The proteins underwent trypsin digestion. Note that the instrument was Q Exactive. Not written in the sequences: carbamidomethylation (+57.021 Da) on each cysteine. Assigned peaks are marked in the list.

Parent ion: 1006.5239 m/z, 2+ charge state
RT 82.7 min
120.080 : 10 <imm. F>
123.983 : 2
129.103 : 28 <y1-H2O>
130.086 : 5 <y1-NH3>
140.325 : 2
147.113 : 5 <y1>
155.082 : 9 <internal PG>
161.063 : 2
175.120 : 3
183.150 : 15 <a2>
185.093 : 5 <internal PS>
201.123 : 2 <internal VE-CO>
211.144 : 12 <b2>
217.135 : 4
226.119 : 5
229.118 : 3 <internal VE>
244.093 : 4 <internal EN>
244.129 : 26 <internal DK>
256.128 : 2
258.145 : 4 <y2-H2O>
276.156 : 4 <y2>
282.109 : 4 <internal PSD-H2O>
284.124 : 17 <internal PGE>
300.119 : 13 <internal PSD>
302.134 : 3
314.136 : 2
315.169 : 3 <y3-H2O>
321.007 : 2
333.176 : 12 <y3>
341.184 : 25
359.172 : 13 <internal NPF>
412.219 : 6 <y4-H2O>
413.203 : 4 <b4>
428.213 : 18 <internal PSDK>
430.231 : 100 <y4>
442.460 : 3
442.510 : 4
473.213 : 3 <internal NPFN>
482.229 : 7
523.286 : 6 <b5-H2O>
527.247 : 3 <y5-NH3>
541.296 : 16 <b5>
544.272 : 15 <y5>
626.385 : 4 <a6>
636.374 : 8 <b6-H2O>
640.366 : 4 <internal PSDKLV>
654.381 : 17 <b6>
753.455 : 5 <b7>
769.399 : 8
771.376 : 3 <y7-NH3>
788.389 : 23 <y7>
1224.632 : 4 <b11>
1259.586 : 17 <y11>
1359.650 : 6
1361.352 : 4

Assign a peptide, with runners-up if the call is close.
LPSDKLVEVENPFNPGEK [very strong]

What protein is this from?
Glutaconate CoA-transferase subunit A (HMPREF9195_01431, A0AA87NU66, Treponema medium), residues 148 to 165.

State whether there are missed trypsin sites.
1, C-terminal to K5.

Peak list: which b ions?
b2, b4, b5, b6, b7 and b11.